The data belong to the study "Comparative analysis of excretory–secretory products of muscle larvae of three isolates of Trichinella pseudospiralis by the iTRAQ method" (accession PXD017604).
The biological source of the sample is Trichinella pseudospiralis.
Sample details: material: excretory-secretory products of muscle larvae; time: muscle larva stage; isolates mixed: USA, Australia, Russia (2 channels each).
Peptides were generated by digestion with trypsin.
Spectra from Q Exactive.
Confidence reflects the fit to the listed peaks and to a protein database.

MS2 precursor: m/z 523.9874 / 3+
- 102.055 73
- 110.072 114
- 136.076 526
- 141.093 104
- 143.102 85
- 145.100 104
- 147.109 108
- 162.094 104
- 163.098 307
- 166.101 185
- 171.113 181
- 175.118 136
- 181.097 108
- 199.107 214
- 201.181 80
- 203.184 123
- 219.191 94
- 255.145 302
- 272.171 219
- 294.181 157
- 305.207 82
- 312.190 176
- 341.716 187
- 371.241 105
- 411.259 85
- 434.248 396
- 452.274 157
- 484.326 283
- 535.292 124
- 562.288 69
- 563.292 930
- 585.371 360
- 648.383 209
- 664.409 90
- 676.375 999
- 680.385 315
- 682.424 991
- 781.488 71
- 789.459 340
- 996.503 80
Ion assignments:
175.118 → y1
272.171 → y2
371.241 → y3
484.326 → y4
585.371 → y5
682.424 → y6
341.716 → y6^2
781.488 → y7
434.248 → b1
563.292 → b2
676.375 → b3
789.459 → b4
255.145 → y2-17
664.409 → y6-18
648.383 → a3
171.113 → internal PT-28
181.097 → internal PT-18
199.107 → internal PT
294.181 → internal PTI-18
312.190 → internal PTI
411.259 → internal IVPT
102.055 → immonium E
Plausible peptides:
* [iTRAQ8plex]-EELIVPTIVPR - 99%
Mods: an iTRAQ 8-plex tag on the N-terminus
Molecular formula: C65[13C]7H124N17[15N]O20
Intensity explained: 71%
Bond coverage: 10 of 10
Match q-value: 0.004
Measured neutral mass: 1568.940 Da
Cleavage: one end was not made by the enzyme